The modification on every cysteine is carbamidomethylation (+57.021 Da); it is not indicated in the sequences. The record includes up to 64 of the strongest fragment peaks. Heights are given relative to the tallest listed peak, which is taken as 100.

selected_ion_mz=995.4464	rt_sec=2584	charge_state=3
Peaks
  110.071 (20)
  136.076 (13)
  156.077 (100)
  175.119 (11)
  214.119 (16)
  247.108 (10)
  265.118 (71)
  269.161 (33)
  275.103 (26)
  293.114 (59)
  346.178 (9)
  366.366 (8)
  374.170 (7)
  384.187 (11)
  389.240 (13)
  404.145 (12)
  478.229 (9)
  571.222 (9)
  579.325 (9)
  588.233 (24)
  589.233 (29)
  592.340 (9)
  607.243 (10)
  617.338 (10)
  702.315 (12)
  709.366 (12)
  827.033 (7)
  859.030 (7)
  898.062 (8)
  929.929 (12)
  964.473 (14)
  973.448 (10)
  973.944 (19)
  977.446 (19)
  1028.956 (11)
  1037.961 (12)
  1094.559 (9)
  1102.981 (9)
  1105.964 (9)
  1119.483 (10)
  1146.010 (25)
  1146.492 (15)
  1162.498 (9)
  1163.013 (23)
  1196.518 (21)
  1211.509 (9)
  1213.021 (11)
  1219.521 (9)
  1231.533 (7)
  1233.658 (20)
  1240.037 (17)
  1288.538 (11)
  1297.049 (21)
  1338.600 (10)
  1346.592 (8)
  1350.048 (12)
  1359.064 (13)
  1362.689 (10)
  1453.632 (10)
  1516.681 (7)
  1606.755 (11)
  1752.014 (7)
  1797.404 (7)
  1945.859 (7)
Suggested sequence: EYVNSTSEESHDEDEIRPVQQQDLH
ID confidence: very high
Molecular formula: C123H186N36O51 | Calculated monoisotopic mass: 2983.3068 Da | Precursor error: +3.6 ppm | Explained intensity: 60% | Backbone bonds with an ion: 15 of 24 | From protein: Outer mitochondrial transmembrane helix translocase (ATAD1, Q8NBU5) | Species: Homo sapiens | Observed mass: 2983.317 Da | Residues whose order the peaks leave open: E1-Y2, S7-E8, H11-D12, E13-D14, I16-R17, P18-Q22
Assignments:
- imm(H), 110.07
- imm(Y), 136.08
- y1, 156.08
- a2, 265.12
- y2, 269.16
- b2-H2O, 275.10
- b2, 293.11
- b3-H2O, 374.17
- y3, 384.19
- y10++, 617.34
- y23+++, 898.06
- y15++, 929.93
- y8, 964.47
- y16++, 973.45
- y16++ iso1, 973.94
- y17-H2O++, 1028.96
- y17++, 1037.96
- y19++, 1146.01
- y20++, 1196.52
- y21-NH3++, 1231.53
- y10, 1233.66
- y21++, 1240.04
- y22-NH3++, 1288.54
- y22++, 1297.05
- y23++, 1346.59
- b23-NH3++, 1350.05
- y11, 1362.69
- y13, 1606.76
- y16, 1945.86

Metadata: Source organism: Homo sapiens. Conditions of this sample: clinical group: histologically normal; time: adult; material: spinal cord; extract: basic reversed-phase peptide fractionation; method: basic reversed-phase fractionation, LTQ Orbitrap Elite; fraction: 13. Acquired with HCD fragmentation.